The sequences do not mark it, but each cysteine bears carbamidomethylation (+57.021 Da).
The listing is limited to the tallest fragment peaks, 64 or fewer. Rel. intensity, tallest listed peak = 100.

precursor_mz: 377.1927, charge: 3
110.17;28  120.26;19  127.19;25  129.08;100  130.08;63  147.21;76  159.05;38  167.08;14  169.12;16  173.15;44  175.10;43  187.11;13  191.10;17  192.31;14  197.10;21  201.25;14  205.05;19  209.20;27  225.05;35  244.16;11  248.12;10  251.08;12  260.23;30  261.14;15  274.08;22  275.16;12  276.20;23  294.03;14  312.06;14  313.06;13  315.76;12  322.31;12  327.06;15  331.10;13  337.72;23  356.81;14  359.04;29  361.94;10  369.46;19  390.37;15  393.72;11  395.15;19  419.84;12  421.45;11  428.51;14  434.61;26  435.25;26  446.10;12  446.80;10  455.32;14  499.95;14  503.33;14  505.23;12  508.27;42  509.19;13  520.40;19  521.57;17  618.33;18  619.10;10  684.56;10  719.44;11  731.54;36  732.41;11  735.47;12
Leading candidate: SSSHLDGWLK 0.99
Intensity explained: 30%; Protein match: Carbamoyl phosphate synthase small chain (carA, A0AAX3WGI1); Location: 126-135; Observed mass: 1128.556 Da; Residues the ladder does not order: S3-H4, G7-W8
Ions assigned: imm(H) = 110.17 | y1-H2O = 129.08 | y1 = 147.21 | imm(W) = 159.05 | b2 = 175.10 | b3-H2O = 244.16 | y2 = 260.23 | y4 = 503.33 | y5 = 618.33 | y6 = 731.54 | y6 13C = 732.41

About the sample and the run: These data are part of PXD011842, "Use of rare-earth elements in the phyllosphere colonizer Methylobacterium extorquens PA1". organism=Methylorubrum extorquens PA1. Conditions of this sample: strain: PA1; material: bacterial cells. Digestion was done with trypsin. The peptide ions were fragmented by HCD; the mass spectrometer was Orbitrap Fusion. The fragment scans are low resolution (about ±0.5 m/z).